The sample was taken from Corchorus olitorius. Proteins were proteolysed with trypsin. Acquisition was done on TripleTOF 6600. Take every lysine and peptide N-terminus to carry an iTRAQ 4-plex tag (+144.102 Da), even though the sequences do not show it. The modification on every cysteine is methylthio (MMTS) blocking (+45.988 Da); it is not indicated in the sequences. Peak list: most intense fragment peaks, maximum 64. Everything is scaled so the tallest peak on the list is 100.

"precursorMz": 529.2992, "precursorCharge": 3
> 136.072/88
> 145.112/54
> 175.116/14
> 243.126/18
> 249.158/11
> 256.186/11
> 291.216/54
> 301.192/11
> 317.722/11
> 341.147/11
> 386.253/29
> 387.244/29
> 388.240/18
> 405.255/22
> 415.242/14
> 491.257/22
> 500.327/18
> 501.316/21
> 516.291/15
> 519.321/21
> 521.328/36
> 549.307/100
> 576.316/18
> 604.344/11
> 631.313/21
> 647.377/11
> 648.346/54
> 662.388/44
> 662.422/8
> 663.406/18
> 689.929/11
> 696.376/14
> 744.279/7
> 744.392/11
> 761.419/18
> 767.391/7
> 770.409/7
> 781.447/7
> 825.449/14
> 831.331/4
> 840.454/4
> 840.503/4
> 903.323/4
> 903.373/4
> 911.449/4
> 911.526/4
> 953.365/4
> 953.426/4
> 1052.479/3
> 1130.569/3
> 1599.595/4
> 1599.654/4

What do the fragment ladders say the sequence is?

The neutral mass calculated from the precursor m/z 529.2992 and charge 3+ is 1584.876 Da.

y series, C-terminal residue first, counted from water plus a proton (19.018):
y1 291.216: +272.198 = K(+144.10)
y2 405.255: +114.039 = N
y4 648.346: +243.091 = a gap (could be D + Q, or E + N, or G + W, in either order)
y5 761.419: +113.073 = L/I
How far from the last y ion to MH+? 824.46 = a gap of unknown composition

b ladder from the N-terminus, baseline proton = 1.007:
b2 386.253: +385.246 = a gap (could be L/I + Q, after taking off the terminal +144.10, in either order)
b3 549.307: +163.054 = Y
b4 662.388: +113.081 = L/I
b5 825.449: +163.061 = Y

These steps get as far as <385.246>YLYL<243.091>NK, leaving the gaps open. Read L as L or I.

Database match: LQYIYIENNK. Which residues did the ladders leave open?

- (+144.10)-LQ: calculated 385.245, observed 385.246
- EN: calculated 243.086, observed 243.091
Calculated mass 1584.876 Da; observed 1584.876 Da.

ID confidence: 98%
Assigned peaks:
b3 549.31
Imm-Y 136.07
y1 291.22
y4 648.35
b4 662.39
a3 521.33
b2 386.25
y2-H2O 387.24
y2 405.26
y4-NH3 631.31
y5 761.42
b5 825.45
y5-NH3 744.39